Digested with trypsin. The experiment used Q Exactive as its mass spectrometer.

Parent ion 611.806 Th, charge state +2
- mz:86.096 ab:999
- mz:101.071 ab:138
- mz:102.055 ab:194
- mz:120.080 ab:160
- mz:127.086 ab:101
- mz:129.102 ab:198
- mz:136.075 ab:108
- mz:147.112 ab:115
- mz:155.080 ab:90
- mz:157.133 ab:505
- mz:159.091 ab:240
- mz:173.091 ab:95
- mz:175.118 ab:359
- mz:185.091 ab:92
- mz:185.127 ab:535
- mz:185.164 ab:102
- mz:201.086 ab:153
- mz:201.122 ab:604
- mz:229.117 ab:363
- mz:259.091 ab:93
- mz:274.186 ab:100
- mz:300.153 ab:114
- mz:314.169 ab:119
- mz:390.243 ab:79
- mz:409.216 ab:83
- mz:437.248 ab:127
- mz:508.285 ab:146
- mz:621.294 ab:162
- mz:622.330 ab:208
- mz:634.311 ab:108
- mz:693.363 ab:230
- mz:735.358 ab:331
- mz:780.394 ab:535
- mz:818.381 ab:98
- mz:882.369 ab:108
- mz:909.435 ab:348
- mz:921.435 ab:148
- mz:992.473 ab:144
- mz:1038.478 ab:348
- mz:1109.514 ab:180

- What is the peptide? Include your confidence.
  LAEESANAYVR
Posterior probability: 99%

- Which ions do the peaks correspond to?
  175.118 y1 +R; 274.186 y2 +V; 437.248 y3 +Y; 508.285 y4 +A; 622.330 y5 +N; 693.363 y6 +A; 780.394 y7 +S; 909.435 y8 +E; 1038.478 y9 +E; 1109.514 y10 +A; 185.127 b2 +LA; 314.169 b3 +E; 157.133 a2; 173.091 int AE-CO; 201.086 int AE; 259.091 int EE; 86.096 L/I immonium; 102.055 E immonium; 136.075 Y immonium